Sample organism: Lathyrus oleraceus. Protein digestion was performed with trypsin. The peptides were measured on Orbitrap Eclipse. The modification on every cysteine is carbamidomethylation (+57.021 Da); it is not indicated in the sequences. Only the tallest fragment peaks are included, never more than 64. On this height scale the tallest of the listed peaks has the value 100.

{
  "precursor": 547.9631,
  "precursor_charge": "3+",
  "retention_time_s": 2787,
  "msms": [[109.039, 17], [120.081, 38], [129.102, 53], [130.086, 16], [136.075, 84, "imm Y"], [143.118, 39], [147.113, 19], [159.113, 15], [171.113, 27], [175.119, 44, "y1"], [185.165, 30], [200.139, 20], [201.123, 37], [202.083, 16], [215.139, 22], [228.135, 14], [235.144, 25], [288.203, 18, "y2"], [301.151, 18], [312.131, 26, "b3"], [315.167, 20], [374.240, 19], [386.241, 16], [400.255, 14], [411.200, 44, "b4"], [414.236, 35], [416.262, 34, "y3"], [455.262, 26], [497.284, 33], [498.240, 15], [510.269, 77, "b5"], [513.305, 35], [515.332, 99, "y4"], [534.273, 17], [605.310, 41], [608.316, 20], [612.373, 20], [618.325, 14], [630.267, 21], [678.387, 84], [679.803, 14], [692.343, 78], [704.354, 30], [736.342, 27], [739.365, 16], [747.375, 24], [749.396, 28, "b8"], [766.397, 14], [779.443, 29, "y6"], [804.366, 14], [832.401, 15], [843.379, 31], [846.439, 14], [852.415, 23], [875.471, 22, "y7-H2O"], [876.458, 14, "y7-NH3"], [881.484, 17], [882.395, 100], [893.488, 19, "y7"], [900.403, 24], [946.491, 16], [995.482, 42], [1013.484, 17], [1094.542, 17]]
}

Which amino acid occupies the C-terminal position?
R, that is, arginine.

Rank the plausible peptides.
SSHVVPAANTYVQIR
How sure: secure

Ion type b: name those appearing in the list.
b3, b4, b5 and b8.

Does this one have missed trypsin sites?
The peptide contains none.